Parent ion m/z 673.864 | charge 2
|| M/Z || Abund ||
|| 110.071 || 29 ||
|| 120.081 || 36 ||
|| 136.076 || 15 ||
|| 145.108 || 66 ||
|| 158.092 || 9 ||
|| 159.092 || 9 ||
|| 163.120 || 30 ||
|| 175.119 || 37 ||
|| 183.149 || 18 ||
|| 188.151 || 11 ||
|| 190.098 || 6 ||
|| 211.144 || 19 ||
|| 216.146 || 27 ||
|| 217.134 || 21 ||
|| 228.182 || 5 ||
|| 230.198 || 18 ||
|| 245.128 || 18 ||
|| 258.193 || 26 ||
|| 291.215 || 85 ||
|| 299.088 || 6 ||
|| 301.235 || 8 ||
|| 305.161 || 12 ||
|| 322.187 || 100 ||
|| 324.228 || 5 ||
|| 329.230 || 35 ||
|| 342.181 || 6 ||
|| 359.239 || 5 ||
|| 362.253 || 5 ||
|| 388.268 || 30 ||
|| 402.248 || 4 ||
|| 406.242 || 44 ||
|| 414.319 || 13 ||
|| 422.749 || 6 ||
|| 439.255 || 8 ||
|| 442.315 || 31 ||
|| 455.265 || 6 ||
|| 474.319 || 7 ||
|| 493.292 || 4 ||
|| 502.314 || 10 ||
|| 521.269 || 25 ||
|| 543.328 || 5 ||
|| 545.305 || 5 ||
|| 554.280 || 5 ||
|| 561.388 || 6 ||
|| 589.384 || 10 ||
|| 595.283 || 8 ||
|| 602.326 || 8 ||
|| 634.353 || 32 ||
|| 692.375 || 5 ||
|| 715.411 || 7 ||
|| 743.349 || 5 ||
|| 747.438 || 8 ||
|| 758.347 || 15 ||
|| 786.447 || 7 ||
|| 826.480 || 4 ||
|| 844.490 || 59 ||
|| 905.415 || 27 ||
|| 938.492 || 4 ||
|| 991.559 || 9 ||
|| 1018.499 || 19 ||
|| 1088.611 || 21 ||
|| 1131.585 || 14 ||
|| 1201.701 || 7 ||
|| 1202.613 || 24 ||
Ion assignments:
- 175.119: y1 +R
- 322.187: y2 +F
- 595.283: y5 +GTD
- 758.347: y6 +Y
- 905.415: y7 +F
- 1018.499: y8 +L
- 1131.585: y9 +L
- 216.146: b1 +(+144.10)-A
- 329.230: b2 +L
- 442.315: b3 +L
- 589.384: b4 +F
- 158.092: y1-17
- 305.161: y2-17
- 188.151: a1
- 301.235: a2
- 414.319: a3
- 561.388: a4
- 120.081: immonium F
- 136.076: immonium Y
- 145.108: tag ion
Ranking: {"(+144.10)-ALLFYGTDFR": "99%"}
Calculated mass: 1345.7152 Da
Explained intensity: 43%
Backbone bonds with an ion: 7 of 9
Protein match: GDP-fucose protein O-fucosyltransferase 4 (Fut11, Q8BHC9)
Protein's organism: Mus musculus
Observed mass: 1345.713 Da

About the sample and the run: Source species: Mus musculus. Recorded for this sample: material: sperm; itraq mix: Cmtm4 knockout and wild type. Peptides were produced with trypsin as the protease. The experiment used Q Exactive as its mass spectrometer.